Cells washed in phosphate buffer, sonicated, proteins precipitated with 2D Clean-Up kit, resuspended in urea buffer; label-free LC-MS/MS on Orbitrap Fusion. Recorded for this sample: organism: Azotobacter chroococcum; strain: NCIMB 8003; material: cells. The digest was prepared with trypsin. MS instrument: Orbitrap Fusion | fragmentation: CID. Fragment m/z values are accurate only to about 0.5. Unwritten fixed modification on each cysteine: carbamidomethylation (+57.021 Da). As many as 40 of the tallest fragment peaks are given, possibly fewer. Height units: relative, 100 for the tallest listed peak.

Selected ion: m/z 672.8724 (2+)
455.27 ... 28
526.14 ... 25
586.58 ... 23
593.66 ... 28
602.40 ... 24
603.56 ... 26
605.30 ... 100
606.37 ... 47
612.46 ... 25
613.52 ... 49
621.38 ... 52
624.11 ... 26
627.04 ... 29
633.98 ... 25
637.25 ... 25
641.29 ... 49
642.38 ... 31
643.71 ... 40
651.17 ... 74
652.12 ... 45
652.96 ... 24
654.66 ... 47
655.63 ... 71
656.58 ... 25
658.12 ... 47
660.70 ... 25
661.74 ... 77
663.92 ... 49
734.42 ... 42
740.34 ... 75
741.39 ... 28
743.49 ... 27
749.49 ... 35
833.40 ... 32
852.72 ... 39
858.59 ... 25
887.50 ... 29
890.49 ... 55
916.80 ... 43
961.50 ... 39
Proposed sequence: GGGVLADVAPTM(+15.99)LK
Conf.: 0.60
Precursor neutral mass: 1343.730 Da
Fragment annotation: b6 455.27; y5 605.30; y5 isotope 606.37; precursor-H2O++ 663.92; b9 740.34; b9 isotope 741.39; y8 890.49; y9 961.50